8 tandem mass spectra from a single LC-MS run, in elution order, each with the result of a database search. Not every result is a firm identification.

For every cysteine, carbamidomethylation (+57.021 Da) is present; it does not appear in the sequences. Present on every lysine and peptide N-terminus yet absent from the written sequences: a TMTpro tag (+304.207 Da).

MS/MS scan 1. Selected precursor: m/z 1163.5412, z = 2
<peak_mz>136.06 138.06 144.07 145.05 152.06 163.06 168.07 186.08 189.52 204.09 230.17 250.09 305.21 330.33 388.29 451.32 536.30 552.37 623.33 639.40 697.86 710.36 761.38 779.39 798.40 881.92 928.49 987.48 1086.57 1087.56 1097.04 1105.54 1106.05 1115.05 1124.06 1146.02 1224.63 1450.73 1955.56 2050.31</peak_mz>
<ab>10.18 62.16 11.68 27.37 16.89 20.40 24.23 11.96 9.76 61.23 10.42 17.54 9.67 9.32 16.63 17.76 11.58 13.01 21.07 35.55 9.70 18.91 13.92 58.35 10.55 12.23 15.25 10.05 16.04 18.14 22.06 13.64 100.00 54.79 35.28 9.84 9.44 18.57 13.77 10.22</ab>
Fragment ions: 451.32 y1, 552.37 y2, 639.40 y3, 928.49 y6, 1086.57 y8, 536.30 b3, 623.33 b4, 710.36 b5, 779.39 b6-H3PO4, 305.21 whole tag, 1087.56 y8 iso1
Possible sequences:
#1 GSSSSS[Phospho]PEHSASSDSTK - probable

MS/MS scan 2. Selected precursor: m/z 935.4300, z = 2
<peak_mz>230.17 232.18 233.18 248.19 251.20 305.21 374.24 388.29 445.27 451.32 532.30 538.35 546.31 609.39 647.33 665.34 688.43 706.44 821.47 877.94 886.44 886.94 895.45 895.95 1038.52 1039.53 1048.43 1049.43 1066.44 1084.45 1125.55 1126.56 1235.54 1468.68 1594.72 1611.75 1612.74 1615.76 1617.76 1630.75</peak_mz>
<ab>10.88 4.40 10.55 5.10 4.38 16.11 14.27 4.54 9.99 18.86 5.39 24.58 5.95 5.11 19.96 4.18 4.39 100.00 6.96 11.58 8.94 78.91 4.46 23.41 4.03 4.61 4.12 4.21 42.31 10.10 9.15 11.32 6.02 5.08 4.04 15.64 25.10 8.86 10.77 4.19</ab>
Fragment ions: 451.32 y1, 538.35 y2, 609.39 y3, 706.44 y4, 821.47 y5, 1038.52 y7, 1125.55 y8, 688.43 y4-H2O, 445.27 b2-H3PO4, 532.30 b3-H3PO4, 647.33 b4-H3PO4, 1066.44 b8-H3PO4, 886.44 parent-H3PO4++, 305.21 whole tag, 1039.53 y7 iso1, 1126.56 y8 iso1
Possible sequences:
#1 S[Phospho]ASDSGCDPASK - probable

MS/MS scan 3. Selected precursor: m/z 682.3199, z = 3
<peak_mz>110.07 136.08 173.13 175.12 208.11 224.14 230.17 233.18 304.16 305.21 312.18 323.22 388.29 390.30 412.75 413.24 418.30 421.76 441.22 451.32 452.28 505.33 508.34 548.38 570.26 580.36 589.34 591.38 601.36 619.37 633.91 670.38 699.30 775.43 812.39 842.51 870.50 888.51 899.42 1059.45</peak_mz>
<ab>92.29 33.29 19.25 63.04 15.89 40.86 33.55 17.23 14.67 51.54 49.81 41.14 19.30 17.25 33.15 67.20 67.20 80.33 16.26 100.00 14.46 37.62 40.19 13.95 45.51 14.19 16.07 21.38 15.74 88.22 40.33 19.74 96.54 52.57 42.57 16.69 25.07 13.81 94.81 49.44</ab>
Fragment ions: 175.12 y1, 312.18 y2, 441.22 y3, 570.26 y4, 699.30 y5, 812.39 y6, 899.42 y7, 1059.45 y8, 418.30 b1, 505.33 b2, 619.37 b3, 601.36 b3-H2O, 775.43 b5-H3PO4, 888.51 b6-H3PO4, 390.30 a1, 591.38 a3, 110.07 immonium H, 305.21 whole tag
Possible sequences:
#1 LSNSS[Phospho]LCSIEEEHR - likely
#2 LSNS[Phospho]SLCSIEEEHR - unlikely
These differ only in where the modification sits.

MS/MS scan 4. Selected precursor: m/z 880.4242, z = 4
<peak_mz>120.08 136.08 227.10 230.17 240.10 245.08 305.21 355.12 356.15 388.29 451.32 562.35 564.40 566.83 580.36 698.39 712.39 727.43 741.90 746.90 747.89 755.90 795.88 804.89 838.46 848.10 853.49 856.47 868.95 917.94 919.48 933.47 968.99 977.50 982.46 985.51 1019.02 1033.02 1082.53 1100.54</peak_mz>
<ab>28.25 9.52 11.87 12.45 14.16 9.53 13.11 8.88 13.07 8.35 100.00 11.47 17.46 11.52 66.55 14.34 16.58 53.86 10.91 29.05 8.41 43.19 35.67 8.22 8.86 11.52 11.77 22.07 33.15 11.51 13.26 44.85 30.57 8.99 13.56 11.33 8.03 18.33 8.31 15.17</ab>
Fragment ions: 451.32 y1, 580.36 y2, 727.43 y3, 856.47 y4, 985.51 y5, 1100.54 y6, 853.49 b5, 804.89 b12++, 917.94 b14++, 982.46 b15++, 562.35 y2-H2O, 838.46 y4-H2O, 1082.53 y6-H2O, 566.83 b8-H3PO4++, 712.39 b11-H3PO4++, 755.90 b12-H3PO4++, 795.88 b12-H2O++, 868.95 b14-H3PO4++, 933.47 b15-H3PO4++, 968.99 b16-H3PO4++, 1033.02 b17-H3PO4++, 227.10 internal-PE, 245.08 internal-DE, 356.15 internal-PEE, 120.08 immonium F, 305.21 whole tag
Possible sequences:
#1 SFGTRPLS[Phospho]SGFSPEEAQQQDEEFEK - likely
#2 S[Phospho]FGTRPLSSGFSPEEAQQQDEEFEK - unlikely
#3 SFGTRPLSS[Phospho]GFSPEEAQQQDEEFEK - unlikely
These differ only in where the modification sits.

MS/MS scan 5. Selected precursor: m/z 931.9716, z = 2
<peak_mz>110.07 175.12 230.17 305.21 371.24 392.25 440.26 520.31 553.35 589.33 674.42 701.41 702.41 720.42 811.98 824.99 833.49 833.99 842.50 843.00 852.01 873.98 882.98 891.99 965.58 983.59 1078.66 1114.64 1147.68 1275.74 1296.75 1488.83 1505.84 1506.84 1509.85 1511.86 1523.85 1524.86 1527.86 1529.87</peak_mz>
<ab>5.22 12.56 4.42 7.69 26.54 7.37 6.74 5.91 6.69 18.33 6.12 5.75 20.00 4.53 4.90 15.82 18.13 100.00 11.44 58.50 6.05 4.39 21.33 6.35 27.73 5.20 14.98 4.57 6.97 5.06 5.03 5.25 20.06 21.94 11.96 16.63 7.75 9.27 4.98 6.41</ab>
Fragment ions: 175.12 y1, 371.24 y3, 392.25 b1, 520.31 b2, 440.26 y4-H3PO4, 553.35 y5-H3PO4, 965.58 y9-H3PO4, 1078.66 y10-H3PO4, 589.33 b3-H3PO4, 702.41 b4-H3PO4, 1114.64 b8-H3PO4, 882.98 parent-H3PO4++, 305.21 whole tag
Possible sequences:
#1 SQS[Phospho]LPTTLLS[Phospho]PVR - confident

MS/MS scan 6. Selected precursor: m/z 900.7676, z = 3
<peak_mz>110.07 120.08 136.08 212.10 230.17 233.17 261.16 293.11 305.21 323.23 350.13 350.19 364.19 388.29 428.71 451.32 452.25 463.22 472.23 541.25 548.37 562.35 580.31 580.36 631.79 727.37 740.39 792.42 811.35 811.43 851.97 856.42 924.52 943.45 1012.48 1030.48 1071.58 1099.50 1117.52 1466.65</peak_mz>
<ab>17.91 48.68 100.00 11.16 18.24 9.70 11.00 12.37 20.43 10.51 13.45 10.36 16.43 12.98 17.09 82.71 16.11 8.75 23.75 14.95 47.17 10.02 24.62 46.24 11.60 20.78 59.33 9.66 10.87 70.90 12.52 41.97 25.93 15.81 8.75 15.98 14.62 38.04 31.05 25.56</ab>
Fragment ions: 451.32 y1, 580.36 y2, 740.39 y3, 811.43 y4, 924.52 y5, 1071.58 y6, 452.25 b1, 580.31 b2, 727.37 b3, 856.42 b4, 943.45 b5, 1030.48 b6, 1117.52 b7, 1466.65 b10, 562.35 y2-H2O, 792.42 b4-CH4SO, 1012.48 b6-H2O, 1099.50 b7-H2O, 233.17 internal-FL-CO, 261.16 internal-FL, 293.11 internal-YE, 350.13 internal-YEG, 120.08 immonium F, 136.08 immonium Y, 305.21 whole tag
Possible sequences:
#1 M[Oxidation]QFESSSYEGYFLACEK - confident

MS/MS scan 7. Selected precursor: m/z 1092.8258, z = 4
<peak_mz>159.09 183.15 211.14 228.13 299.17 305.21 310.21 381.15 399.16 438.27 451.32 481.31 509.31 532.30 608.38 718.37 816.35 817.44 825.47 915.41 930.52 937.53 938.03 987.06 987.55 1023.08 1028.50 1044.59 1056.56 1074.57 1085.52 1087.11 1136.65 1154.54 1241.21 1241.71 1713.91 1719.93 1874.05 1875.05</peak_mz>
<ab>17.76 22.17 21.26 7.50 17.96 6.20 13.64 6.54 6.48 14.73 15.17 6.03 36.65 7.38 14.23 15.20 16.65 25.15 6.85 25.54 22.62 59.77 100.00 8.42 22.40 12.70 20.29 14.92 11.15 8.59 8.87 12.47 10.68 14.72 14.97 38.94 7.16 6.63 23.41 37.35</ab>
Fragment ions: 451.32 y1, 1874.05 y14, 937.53 y14++, 987.06 y15++, 1241.21 y20++, 816.35 b5, 915.41 b6, 1028.50 b7, 1085.52 b8, 532.30 b3-H3PO4, 718.37 b5-H3PO4, 817.44 b6-H3PO4, 930.52 b7-H3PO4, 1074.57 b9-H3PO4, 1154.54 b9-H2O, 183.15 internal-IP-CO, 211.14 internal-IP, 228.13 internal-VQ, 299.17 internal-VQA, 310.21 internal-PIV, 438.27 internal-PIVQ, 509.31 internal-PIVQA, 608.38 internal-PIVQAV, 159.09 immonium W, 305.21 whole tag, 938.03 y14++ iso1, 1241.71 y20++ iso1, 1875.05 y14 iso1
Possible sequences:
#1 SAS[Phospho]GEVLGSWGGSGGTIPIVQAVPQGAETPRPLFQTK - possible
#2 S[Phospho]ASGEVLGSWGGSGGTIPIVQAVPQGAETPRPLFQTK - possible
These differ only in where the modification sits.

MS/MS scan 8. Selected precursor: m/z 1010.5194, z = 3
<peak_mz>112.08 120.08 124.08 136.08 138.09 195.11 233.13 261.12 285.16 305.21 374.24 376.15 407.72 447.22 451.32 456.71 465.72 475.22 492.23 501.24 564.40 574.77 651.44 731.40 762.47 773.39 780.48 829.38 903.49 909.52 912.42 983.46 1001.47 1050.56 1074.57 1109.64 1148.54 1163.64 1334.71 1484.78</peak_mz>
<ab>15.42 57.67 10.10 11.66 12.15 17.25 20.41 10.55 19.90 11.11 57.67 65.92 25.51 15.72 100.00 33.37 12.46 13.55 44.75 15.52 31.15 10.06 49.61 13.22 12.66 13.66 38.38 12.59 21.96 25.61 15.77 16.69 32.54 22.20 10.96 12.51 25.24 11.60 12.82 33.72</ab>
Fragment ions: 451.32 y1, 564.40 y2, 651.44 y3, 780.48 y4, 909.52 y5, 1109.64 y7, 1484.78 y10, 1050.56 y16++, 829.38 b4, 1001.47 b6, 1148.54 b7, 762.47 y4-H2O, 731.40 b4-H3PO4, 912.42 b5-H2O, 903.49 b6-H3PO4, 983.46 b6-H2O, 1163.64 b8-H3PO4, 1334.71 b10-H3PO4, 195.11 internal-PP, 233.13 internal-PY-CO, 261.12 internal-PY, 285.16 internal-LGN, 376.15 internal-PYD, 475.22 internal-PYDV, 120.08 immonium F, 136.08 immonium Y, 305.21 whole tag
Possible sequences:
#1 S[Phospho]PPYTAFLGNLPYDVTEESIK - confident

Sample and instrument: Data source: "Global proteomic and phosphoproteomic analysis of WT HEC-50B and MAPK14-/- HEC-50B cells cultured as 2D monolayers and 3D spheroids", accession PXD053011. The sample was taken from Homo sapiens. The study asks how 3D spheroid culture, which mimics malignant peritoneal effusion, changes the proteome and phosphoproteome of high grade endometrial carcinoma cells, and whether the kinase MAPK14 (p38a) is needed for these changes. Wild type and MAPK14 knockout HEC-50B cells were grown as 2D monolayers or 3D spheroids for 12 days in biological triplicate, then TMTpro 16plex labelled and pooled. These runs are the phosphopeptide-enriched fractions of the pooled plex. Recorded for this sample: strain: HEC-50B; material: cells; time: 12 days culture; extract: phosphopeptides (Fe-NTA enrichment); mixed conditions: wild type and MAPK14 knockout, 2D monolayer and 3D spheroid; fraction: 1. The digest was prepared with trypsin. Fragment spectra were generated by HCD and measured on Orbitrap Exploris 480.